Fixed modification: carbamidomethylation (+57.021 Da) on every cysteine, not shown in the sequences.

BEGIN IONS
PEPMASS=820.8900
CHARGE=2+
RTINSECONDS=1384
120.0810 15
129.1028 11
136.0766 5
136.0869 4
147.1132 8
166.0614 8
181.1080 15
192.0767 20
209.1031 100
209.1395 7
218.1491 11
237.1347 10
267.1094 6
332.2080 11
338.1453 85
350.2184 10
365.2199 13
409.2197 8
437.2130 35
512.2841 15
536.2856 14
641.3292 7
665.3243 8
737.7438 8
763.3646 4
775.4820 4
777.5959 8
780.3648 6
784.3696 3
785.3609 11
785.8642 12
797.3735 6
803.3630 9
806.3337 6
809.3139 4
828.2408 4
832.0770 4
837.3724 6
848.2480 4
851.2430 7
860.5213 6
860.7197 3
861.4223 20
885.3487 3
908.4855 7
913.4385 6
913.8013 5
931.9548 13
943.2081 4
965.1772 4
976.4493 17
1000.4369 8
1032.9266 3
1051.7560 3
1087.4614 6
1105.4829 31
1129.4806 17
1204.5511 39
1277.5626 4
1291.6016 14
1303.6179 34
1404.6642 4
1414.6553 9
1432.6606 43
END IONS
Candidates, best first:
- AHQ[Deamidated]VVEDGYEFFAK - very high, 99%
Elemental formula: C76H105N17O24
Peak annotations:
120.0810: imm. F
129.1028: y(1)-H2O
136.0766: imm. Y
147.1132: y(1)
181.1080: a(2)
209.1031: b(2)
218.1491: y(2)
267.1094: internal HQ[Deamidated]
338.1453: b(3)
365.2199: y(3)
409.2197: a(4)
437.2130: b(4)
512.2841: y(4)
536.2856: b(5)
641.3292: y(5)
665.3243: b(6)
785.3609: y(13)++
785.8642: y(13)++ 13C
837.3724: b(8)
861.4223: y(7)
976.4493: y(8)
1000.4369: b(9)
1087.4614: y(9)-H2O
1105.4829: y(9)
1129.4806: b(10)
1204.5511: y(10)
1303.6179: y(11)
1414.6553: y(12)-H2O
1432.6606: y(12)

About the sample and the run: The sample was taken from Homo sapiens. Sample details: run type: fraction series; strain: HEK293; material: cells; fraction: 10. Protein digestion was performed with trypsin. The experiment used HCD for fragmentation.